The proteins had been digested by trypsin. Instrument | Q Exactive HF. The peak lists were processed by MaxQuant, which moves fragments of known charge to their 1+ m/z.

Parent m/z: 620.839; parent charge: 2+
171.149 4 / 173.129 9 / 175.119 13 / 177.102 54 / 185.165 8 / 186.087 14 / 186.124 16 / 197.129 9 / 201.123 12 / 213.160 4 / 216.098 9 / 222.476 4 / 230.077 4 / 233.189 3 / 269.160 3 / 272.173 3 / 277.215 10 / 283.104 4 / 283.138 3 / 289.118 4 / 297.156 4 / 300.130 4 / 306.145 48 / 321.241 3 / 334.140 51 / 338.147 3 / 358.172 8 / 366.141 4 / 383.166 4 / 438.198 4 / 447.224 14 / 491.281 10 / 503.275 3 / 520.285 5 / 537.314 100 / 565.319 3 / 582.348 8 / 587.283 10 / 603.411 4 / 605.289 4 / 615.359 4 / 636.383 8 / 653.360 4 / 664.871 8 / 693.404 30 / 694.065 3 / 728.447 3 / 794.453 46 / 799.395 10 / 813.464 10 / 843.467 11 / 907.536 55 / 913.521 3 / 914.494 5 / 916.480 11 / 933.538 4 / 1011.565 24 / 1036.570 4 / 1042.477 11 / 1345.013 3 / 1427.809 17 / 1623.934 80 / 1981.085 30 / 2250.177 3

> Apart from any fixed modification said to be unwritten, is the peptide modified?
Reportable modification: yes; carbamidomethylation on the N-terminus.

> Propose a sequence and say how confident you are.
{"[+57.0215]-FELTGVPPAPR": "85%"}

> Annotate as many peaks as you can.
537.314 is y5; 907.536 is y9; 177.102 is a1; 334.140 is b2; 306.145 is a2; 794.453 is y8; 693.404 is y7; 447.224 is b3; 175.119 is y1; 587.283 is b5-18; 197.129 is internal VP; 636.383 is y6; 520.285 is y5-17; 1036.570 is y10; 605.289 is b5; 269.160 is y5^2+; 272.173 is y2

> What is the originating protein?
Hsp70-like protein (BJF96_g302, A0A2J8E5I6), residues 461 to 471.

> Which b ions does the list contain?
b2, b3 and b5.

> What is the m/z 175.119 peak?
m/z 175.119 = y1; the last residue (R), charge 1+.